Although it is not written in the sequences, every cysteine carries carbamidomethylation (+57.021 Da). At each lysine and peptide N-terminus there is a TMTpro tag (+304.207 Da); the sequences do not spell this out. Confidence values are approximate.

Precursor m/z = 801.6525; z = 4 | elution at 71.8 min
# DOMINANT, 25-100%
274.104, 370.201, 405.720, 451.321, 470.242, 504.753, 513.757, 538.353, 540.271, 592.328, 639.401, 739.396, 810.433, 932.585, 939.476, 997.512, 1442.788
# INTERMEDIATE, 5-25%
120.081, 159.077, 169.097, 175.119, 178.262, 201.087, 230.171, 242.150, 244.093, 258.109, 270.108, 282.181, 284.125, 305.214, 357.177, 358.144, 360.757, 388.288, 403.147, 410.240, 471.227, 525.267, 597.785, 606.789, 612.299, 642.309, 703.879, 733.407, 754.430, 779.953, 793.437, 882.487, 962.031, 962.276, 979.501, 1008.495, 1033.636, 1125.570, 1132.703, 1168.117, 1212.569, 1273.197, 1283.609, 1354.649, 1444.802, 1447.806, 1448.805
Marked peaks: immonium F (120.08), internal SA (159.08), internal PA (169.10), internal AE (201.09), internal LQ (242.15), internal QD (244.09), internal ADA (258.11), internal SAD (274.10), internal PAL (282.18), internal DPA (284.13), intact tag (305.21), internal LQD (357.18), internal ESAD (403.15), internal PALQ (410.24), y1 (451.32), internal PALQD (525.27), y2 (538.35), b3 (592.33), y3 (639.40), y11++ (703.88), b4 (739.40), y4 (754.43), y5-H2O (793.44), b5 (810.43), y6 (882.49), b6 (939.48), y7-H2O (979.50), y7 (997.51), b7-H2O (1008.50), y8 (1125.57), b9 (1212.57), b10 (1283.61), b11 (1354.65)
Possible sequences:
#1 GTEFAESADAALQSDPALQDAGDTSK [very high, 99%]
Modified residues: only the fixed ones
Elemental formula: C123[13C]14H217N31[15N]4O52
Monoisotopic mass: 3202.5763 Da
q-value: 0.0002
Protein match: Glycophorin-C (Gypc, Q78HU7)
Location: 65-90
Protein's organism: Mus musculus
Order not fixed by the main ion series: G1-E3, S7-D9, L12-D15, P16-L18, A21-G22

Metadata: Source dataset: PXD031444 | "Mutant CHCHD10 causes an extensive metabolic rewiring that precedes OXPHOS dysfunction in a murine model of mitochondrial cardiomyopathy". Sample organism: Mus musculus. Sample conditions: material: heart. The digest was prepared with trypsin. Fragment spectra were generated by HCD and measured on Orbitrap Fusion Lumos.